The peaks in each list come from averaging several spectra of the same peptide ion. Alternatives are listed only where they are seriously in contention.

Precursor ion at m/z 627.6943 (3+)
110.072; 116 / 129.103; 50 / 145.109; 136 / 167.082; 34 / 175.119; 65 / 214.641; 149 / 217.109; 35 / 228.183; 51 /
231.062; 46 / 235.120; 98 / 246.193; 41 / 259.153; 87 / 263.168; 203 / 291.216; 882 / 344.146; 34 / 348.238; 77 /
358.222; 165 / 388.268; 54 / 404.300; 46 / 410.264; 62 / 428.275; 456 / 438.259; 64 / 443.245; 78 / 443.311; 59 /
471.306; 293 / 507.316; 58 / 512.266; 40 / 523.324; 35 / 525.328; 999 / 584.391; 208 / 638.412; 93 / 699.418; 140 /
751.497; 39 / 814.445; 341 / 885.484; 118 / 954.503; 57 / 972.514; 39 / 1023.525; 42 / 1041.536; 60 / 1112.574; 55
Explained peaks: y1 +K[+144.1021] 291.216; y2 +H 428.275; y2^2+ 214.641; y3 +P 525.328; y3^2+ 263.168; y4 +L 638.412; y5 +L 751.497; b1 +[+144.1021]-N 259.153; b2 +V 358.222; b3 +L 471.306; b4 +L 584.391; b5 +D 699.418; b6 +D 814.445; b7 +A 885.484; b8 +S 972.514; y2-H2O 410.264; y3-H2O 507.316; b8-H2O 954.503; b9-H2O 1041.536; b10-H2O 1112.574; a3 443.311; internal DD 231.062; internal PH 235.120; internal LDD 344.146; imm H 110.072; tag ion 145.109
Rank 1: [+144.1021]-NVLLDDASSALLPHK[+144.1021] (prob. 0.99)
Calculated monoisotopic mass: 1880.0611 Da
Explained intensity: 88%

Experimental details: The sample derives from Plasmodium falciparum. How were the ions fragmented? By HCD.